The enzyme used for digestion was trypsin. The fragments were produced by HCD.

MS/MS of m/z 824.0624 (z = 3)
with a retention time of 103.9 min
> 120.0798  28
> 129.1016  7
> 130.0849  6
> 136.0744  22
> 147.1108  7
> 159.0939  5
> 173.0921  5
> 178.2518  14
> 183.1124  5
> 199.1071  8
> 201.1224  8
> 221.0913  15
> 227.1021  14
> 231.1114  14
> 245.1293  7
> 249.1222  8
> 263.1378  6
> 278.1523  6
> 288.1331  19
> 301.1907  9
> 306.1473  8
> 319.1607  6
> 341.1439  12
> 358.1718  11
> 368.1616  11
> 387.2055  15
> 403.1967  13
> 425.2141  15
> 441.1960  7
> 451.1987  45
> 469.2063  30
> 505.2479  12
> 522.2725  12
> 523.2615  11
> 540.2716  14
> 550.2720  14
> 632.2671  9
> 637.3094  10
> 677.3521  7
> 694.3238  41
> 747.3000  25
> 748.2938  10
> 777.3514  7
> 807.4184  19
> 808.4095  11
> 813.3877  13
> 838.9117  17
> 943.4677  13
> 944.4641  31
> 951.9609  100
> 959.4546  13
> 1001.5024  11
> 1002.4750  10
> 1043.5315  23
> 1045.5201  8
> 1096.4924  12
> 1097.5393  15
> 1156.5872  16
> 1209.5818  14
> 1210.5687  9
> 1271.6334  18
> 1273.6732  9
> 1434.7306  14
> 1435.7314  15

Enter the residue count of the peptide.
21 residues in total.

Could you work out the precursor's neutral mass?
In daltons, 2469.165, from (m/z − 1.00728) × 3.

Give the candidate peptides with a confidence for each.
1. YGFTVPENQYDIVHLGPDFMK | 0.99

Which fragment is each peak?
y(1) (147.11); y(2) (278.15); y(3) (425.21); y(5) (637.31); y(5)²⁺ (319.16); y(6) (694.32); y(7) (807.42); y(8) (944.46); y(9) (1043.53); y(9)²⁺ (522.27); y(11) (1271.63); y(12) (1434.73); y(14)²⁺ (838.91); y(16)²⁺ (951.96); y(17)²⁺ (1001.50); b(2) (221.09); b(3) (368.16); b(4) (469.21); y(1)-H2O (129.10); y(1)-NH3 (130.08); b(4)-H2O (451.20); b(5)-H2O (550.27); TV-H2O internal (183.11); PE-CO internal (199.11); TV internal (201.12); PE internal (227.10); FT-H2O internal (231.11); FT internal (249.12); GFT-H2O internal (288.13); GFT internal (306.15); PEN internal (341.14); PENQY internal (632.27); PENQYD internal (747.30); immonium F (120.08); immonium Y (136.07); y(12) 13C (1435.73)

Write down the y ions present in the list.
y1, y2, y3, y5, y6, y7, y8, y9, y11, y12, y14, y16 and y17.

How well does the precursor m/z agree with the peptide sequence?
By calculation the m/z is 824.0631, which means an error of -0.9 ppm.

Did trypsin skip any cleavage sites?
No missed sites.

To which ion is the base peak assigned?
The peak at m/z 951.9609 is assigned to y(16)²⁺, which represents the last 16 residues (PENQYDIVHLGPDFMK), charge 2+.